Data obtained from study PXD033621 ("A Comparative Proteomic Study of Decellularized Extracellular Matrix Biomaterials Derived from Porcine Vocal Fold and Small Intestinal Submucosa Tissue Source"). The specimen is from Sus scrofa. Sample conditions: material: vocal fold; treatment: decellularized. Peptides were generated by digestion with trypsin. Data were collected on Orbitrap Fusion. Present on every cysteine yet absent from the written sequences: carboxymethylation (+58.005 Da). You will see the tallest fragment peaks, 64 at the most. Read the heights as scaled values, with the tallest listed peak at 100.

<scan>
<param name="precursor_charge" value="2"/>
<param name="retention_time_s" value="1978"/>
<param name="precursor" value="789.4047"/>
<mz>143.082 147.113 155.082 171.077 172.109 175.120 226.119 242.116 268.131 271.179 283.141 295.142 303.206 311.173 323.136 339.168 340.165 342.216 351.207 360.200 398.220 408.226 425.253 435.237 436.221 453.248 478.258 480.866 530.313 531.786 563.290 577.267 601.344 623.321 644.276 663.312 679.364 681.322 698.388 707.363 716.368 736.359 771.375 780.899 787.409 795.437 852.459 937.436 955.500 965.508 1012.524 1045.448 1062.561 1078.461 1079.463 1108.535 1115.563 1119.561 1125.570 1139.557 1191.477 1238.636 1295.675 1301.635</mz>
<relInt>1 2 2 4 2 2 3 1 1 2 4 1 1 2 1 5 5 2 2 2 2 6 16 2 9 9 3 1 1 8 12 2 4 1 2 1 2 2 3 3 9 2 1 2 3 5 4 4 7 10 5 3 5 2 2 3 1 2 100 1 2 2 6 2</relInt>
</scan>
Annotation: y1 +R 175.120 | y3 +QG 360.200 | y5 +GI 530.313 | y6 +A 601.344 | y8 +GE 787.409 | y10 +PA 955.500 | y10++ 478.258 | y11 +G 1012.524 | y12 +P(+15.99) 1125.570 | y12++ 563.290 | y14 +GL 1295.675 | b2 +GP 155.082 | b3 +Q 283.141 | b4 +G 340.165 | b5 +L 453.248 | b7 +P(+15.99)G 623.321 | y12-NH3 1108.535 | b4-NH3 323.136 | b5-H2O 435.237 | b5-NH3 436.221 | a5 425.253 | precursor-NH3++ 780.899 | internal P(+15.99)G-CO 143.082 | internal P(+15.99)G 171.077 | internal PQ 226.119 | internal P(+15.99)GP 268.131 | internal P(+15.99)GPA 339.168
Match: GPQGLP(+15.99)GPAGEAGIQGR
Match probability: 90%
Not ruled out: none found
Modified residues: oxidation on P6
Elemental formula: C66H108N22O23
Calculated monoisotopic mass: 1576.7958 Da
Precursor error: -0.6 ppm
Backbone bonds with an ion: 11 of 16
Precursor neutral mass: 1576.795 Da